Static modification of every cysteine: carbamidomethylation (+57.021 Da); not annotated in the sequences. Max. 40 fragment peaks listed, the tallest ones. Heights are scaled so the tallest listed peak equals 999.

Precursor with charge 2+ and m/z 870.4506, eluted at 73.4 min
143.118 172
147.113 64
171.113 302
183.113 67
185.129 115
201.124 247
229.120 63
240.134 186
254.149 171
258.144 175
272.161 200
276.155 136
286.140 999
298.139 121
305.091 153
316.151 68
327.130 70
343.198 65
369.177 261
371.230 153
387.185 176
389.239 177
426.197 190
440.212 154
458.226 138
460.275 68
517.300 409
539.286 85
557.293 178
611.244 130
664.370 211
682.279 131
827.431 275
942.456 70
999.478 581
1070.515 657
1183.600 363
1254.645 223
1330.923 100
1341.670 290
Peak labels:
286.140 → b3
1070.515 → y10
999.478 → y9
517.300 → y5
1183.600 → y11
171.113 → b2
1341.670 → y13
827.431 → y7
201.124 → int LS
1254.645 → y12
664.370 → y6
272.161 → int LSA
557.293 → b6
389.239 → y3
387.185 → int ADLS
258.144 → a3
143.118 → a2
254.149 → int LSA-H2O
371.230 → y3-H2O
276.155 → y2
298.139 → int DLS-H2O
185.129 → int AL
539.286 → b6-H2O
942.456 → y8
460.275 → y4
316.151 → int DLS
183.113 → int LS-H2O
343.198 → int SALA
147.113 → y1
229.120 → int DL
ID: VADLSALAGDYFGAIEK - very strong, 99%
Modifications: none; Error: +5.1 ppm; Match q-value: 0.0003; From protein: Vesicular-fusion protein SEC17 (SMACR_02395, A0A8S8ZJ07); Protein positions: 164-180; Residues the ladder does not order: V1-A2

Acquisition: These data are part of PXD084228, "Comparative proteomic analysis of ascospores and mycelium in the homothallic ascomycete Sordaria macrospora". Sample: Sordaria macrospora. Sample conditions: genotype: wild type; medium: SWG medium. Digestion was done with trypsin. Data were collected with HCD fragmentation on Q Exactive HF.